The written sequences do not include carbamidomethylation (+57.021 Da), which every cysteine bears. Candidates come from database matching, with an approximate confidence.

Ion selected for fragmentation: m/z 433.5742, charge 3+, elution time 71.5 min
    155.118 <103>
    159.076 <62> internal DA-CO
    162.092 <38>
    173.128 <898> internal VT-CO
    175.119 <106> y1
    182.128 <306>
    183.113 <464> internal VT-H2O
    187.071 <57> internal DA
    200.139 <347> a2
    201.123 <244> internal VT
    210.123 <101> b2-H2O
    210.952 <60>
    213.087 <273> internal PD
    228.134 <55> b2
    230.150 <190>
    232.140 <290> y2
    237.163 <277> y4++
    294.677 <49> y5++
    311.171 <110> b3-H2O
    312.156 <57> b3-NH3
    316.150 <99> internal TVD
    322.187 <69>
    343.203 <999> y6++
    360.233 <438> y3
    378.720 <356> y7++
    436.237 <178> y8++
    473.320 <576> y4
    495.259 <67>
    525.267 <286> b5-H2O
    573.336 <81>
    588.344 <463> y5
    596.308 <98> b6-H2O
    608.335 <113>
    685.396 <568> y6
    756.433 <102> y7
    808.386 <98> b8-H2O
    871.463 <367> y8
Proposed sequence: QVTVDAPDIKGR (99%)
PTMs: none; Formula: C55H95N17O19; Calculated mass: 1297.6990 Da; Error: +1.4 ppm; Backbone bonds with an ion: 9 of 11

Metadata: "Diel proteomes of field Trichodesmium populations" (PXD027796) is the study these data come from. Cleaved with trypsin. The instrument was Q Exactive HF.